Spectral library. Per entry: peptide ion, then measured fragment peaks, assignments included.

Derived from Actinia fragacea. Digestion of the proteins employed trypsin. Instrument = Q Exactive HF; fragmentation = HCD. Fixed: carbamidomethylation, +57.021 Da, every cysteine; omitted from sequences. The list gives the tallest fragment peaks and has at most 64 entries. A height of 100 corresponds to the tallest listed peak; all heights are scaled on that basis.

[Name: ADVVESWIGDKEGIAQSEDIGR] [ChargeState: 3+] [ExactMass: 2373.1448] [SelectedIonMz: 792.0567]
   Product m/z      intensity     Annotation
--------------------------------------------
       101.072              9     immonium Q
       120.081             17
       129.103             23
       136.076              8
       159.077              7             a2
       159.092             17     immonium W
       171.150             12 VV-28 internal
       175.119             14             y1
       187.072             23             b2
       199.144             11    VV internal
       200.104              8    AQ internal
       201.123              9 VE-28 internal
       213.160              7
       229.119             16    VE internal
       232.141             20             y2
       246.124              6 SW-28 internal
       258.145             17             a3
       272.176              6
       274.119             16    SW internal
       283.141              6
       286.140            100             b3
       339.204              6
       345.225             52             y3
       357.214             12             a4
       385.152             10 ESW-18 internal
       385.208             20             b4
       393.691              7        y7-18^2
       403.163             10   ESW internal
       414.234              6  IGDK internal
       415.182              9  EDIG internal
       460.252             18             y4
       472.288              7
       514.250              9             b5
       543.281              6
       589.294             17             y5
       594.269             19
       594.770             34
       600.300             16
       601.283              7             b6
       651.837             13          y12^2
       676.327             68             y6
       709.350             10          y13^2
       713.384              8
       729.353              7       y14-17^2
       737.860             43          y14^2
       769.350             10          b7-18
       785.893              8          b15^2
       786.375             11    parent-17^3
       787.363             17             b7
       794.402             41          y15^2
       804.385             39             y7
       875.422             88             y8
       887.442             26          y16^2
       930.958             59          y17^2
       986.476             23       y18-18^2
       988.506             10             y9
       995.480             52          y18^2
      1045.014             30          y19^2
      1045.522             81            y10
      1095.055              6
      1174.570             28            y11
      1302.662             10            y12
      1386.653             17            b13
      1474.713             29            y14
Conf.: 99%

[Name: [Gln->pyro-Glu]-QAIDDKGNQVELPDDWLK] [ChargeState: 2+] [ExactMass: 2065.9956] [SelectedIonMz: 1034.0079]
   Product m/z      intensity     Annotation
--------------------------------------------
       120.081             12
       129.103             41          y1-18
       130.066             11
       136.076             25
       147.113             28             y1
       159.092             33     immonium W
       183.150             18
       201.124             20
       204.088             11
       212.103             26
       226.119             13
       227.104             10
       229.119             17
       241.636             10
       260.197             15             y2
       296.160             13             b3
       297.193             21
       303.782             19
       303.802             17
       314.209             19
       325.188             12
       328.115             24   PDD internal
       351.204             12
       355.163             11
       359.173             12
       368.231             17
       396.224             27
       446.277             12             y3
       481.315             19
       486.196             14
       501.267            100
       509.311             22
       514.196             12  PDDW internal
       561.302             16             y4
       616.292             26
       627.276             14 PDDWL internal
       652.333             13
       704.352             10
       729.361             11
       771.402             12          y13^2
       771.903             16  y13^2 isotope
       773.385             88             y6
       828.914             18          y14^2
       830.426             24
       842.384             13
       886.462             30             y7
       970.002             11
      1015.502             31             y8
      1024.990             15    parent-18^2
      1025.490             32    parent-17^2
      1114.578             15             y9
      1117.562             31
      1214.623             22
      1294.628             19            b12
      1329.649             14
      1356.683             17            y11
      1413.696             36            y12
      1440.686             15
      1448.973             10
      1458.690             20
      1459.698             23
      1557.757             22
      1621.718             18            b15
      1940.560             11
Conf.: 99%

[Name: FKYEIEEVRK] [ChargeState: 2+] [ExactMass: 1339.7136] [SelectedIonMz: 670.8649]
   Product m/z      intensity     Annotation
--------------------------------------------
       104.053              3
       110.072              1
       118.393              2
       118.504              1
       120.081              7     immonium F
       129.103            100          y1-18
       136.076              2     immonium Y
       147.113              2             y1
       193.082              2
       215.122              2
       226.155              1
       231.150              3
       240.135              2
       243.117              1
       244.166              6
       247.145              1
       259.144              2          b2-17
       260.143              6
       265.118              1 YE-28 internal
       272.173              2
       274.188              2
       276.171             18             b2
       286.140              2
       293.114              3    YE internal
       303.214              2             y2
       305.182              4
       320.161              4
       328.187              2
       389.186              5
       402.283              6             y3
       418.266              4
       421.227              2          b3-18
       439.235              8             b3
       446.225              1
       449.203              3
       531.325              4             y4
       533.282              5           y8^2
       568.277              2             b4
       581.330              3
       588.820              2        y9-17^2
       596.814              1
       597.331              9           y9^2
       605.819              5
       607.317              1
       645.359              2
       652.367              3
       660.368             10             y5
       662.325              1
       773.451             13             y6
       774.396              2
       774.465              4
       781.409              3
       852.447              5
       884.484              2          y7-18
       894.432              2
       902.494             19             y7
       919.452              1
       937.462              9
       953.494             10
      1048.520              3
      1064.527              4
      1065.557             56             y8
      1082.536             17
      1210.626              2
Conf.: 99%

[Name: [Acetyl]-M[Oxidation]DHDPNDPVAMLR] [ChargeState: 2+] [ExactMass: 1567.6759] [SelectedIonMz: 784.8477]
   Product m/z      intensity     Annotation
--------------------------------------------
       110.072             23     immonium H
       112.500              4
       120.081             10
       129.103             15
       130.087              4
       133.043             13
       136.076             16
       147.113              8
       157.134              7
       159.092              7
       175.120             14             y1
       185.092              5
       190.053              4             b1
       201.124              4
       203.103              8
       209.979              4
       209.992              6
       225.099              8 DH-28 internal
       231.099              6
       253.094             17    DH internal
       256.203              5
       260.140              5
       284.196              8
       285.102              6
       288.134              6
       288.203              4             y2
       319.123              6
       350.146              4   HDP internal
       364.166              6
       368.120             14   DHD internal
       378.142              9          b3-64
       391.129              4
       397.281              6
       414.144             12             a3
       419.244              5             y3
       442.139             11             b3
       475.157              6
       476.252              5
       490.281              6             y4
       493.168             42          b4-64
       501.223              5
       502.323              5
       526.324             10
       539.155              5          b4-18
       557.166             36             b4
       632.809             11          y11^2
       686.402             78             y6
       690.320              6          y12^2
       743.836              4
       746.378              4
       752.845             33    parent-64^2
       801.426              4             y7
       815.395              8
       816.384             11
       816.875             10
       819.288              9          b7-64
       883.287             15             b7
       910.925              4
       992.461              8
      1012.524            100             y9
      1029.525              8
      1106.542              4
      1127.551             21            y10
      1170.583              7
Conf.: 99%